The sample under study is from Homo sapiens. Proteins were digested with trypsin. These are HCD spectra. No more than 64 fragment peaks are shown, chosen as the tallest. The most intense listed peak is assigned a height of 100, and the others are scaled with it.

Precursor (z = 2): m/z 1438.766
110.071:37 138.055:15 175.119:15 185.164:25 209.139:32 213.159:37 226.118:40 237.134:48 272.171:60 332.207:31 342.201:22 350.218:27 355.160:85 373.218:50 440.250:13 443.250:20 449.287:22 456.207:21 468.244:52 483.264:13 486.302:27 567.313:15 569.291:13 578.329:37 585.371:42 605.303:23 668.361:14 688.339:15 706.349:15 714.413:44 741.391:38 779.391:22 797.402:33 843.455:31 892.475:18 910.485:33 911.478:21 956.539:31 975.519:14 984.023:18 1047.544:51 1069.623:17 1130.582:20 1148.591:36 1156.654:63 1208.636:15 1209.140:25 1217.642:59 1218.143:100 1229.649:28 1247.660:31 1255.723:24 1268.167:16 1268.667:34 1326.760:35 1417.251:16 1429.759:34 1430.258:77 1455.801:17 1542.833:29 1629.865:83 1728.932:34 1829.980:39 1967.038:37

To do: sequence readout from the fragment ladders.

From precursor m/z 1438.766 and charge 2+, the neutral mass comes to 2875.517 Da.

Starting from water plus a proton (19.018), the y series reads from the C-terminus:
y1 175.119: +156.101 = R
y2 272.171: +97.052 = P
y3 373.218: +101.047 = T
y4 486.302: +113.084 = L/I
y5 585.371: +99.069 = V
y6 714.413: +129.042 = E
y7 843.455: +129.042 = E
y8 956.539: +113.084 = L/I
y9 1069.623: +113.084 = L/I
y10 1156.654: +87.031 = S
y11 1255.723: +99.069 = V
y12 1326.760: +71.037 = A
y13 1455.801: +129.041 = E
y14 1542.833: +87.032 = S
y15 1629.865: +87.032 = S
y16 1728.932: +99.067 = V
y17 1829.980: +101.048 = T
y18 1967.038: +137.058 = H
What is left from the last y ion to MH+: 909.49 = a gap, not read here

b fragments, read from the N-terminus, starting with one proton (1.007):
b2 213.159: +212.152 = perhaps L/I + V (order unknown)
b3 342.201: +129.042 = E
b4 443.250: +101.049 = T
b6 668.361: +225.111 = perhaps P + Q (order unknown)
b7 797.402: +129.041 = E
b8 910.485: +113.083 = L/I
b9 1047.544: +137.059 = H
b10 1148.591: +101.047 = T
b11 1247.660: +99.069 = V

Combined: [gap 212.152]ET[gap 225.111]ELHTVSSEAVSLLEEVLTPR. These steps give only the mass of each gap. L stands for leucine or isoleucine, which have the same mass.

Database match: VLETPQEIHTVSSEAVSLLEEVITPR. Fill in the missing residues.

212.152 = VL (calculated 212.152)
225.111 = PQ (calculated 225.111)
Its calculated mass is 2875.518 Da, and the precursor gives 2875.517.

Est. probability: 99%
Matched peaks: 110.071: immonium H, 175.119: y1+, 185.164: a2+, 213.159: b2+, 226.118: int. PQ, 272.171: y2+, 342.201: b3+, 355.160: int. PQE, 373.218: y3+, 443.250: b4+, 456.207: int. ETPQ, 468.244: int. PQEI, 486.302: y4+, 585.371: y5+, 605.303: int. PQEIH, 668.361: b6+, 706.349: int. PQEIHT, 714.413: y6+, 779.391: b7-H2O+, 797.402: b7+, 843.455: y7+, 892.475: b8-H2O+, 910.485: b8+, 956.539: y8+, 975.519: y18-NH3++, 984.023: y18++, 1047.544: b9+, 1069.623: y9+, 1130.582: b10-H2O+, 1148.591: b10+, 1156.654: y10+, 1208.636: y22-H2O++, 1209.140: y22-NH3++, 1217.642: y22++, 1218.143: y22++ 13C, 1229.649: b11-H2O+, 1247.660: b11+, 1255.723: y11+, 1268.167: y23++, 1268.667: y23++ 13C, 1326.760: y12+, 1429.759: prec-H2O++, 1430.258: prec-NH3++, 1455.801: y13+, 1542.833: y14+, 1629.865: y15+, 1728.932: y16+, 1829.980: y17+, 1967.038: y18+